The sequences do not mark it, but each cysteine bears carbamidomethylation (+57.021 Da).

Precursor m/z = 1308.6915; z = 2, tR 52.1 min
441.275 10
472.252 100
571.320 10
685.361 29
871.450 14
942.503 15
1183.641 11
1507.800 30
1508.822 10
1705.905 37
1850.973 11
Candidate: IVVEYYGSPTPLNQLASVNVPEAR
Conf.: high, 90%
Modifications: none
Chemical formula: C118H186N30O37
Monoisotopic mass: 2615.3595 Da
Source protein: Ribosome-recycling factor (frr, A0A9R0NTW1)
Residues: 40-63
Protein's organism: Amycolatopsis mediterranei
Measured neutral mass: 2615.368 Da
Marked peaks:
b4: 441.28
y4: 472.25
y5: 571.32
y6: 685.36
y8: 871.45
y9: 942.50
y11: 1183.64
y14: 1507.80
y16: 1705.91

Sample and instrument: The sample analysed here came from Amycolatopsis mediterranei S699. Recorded for this sample: material: cells. Cleaved with trypsin. The mass spectrometer was Q Exactive.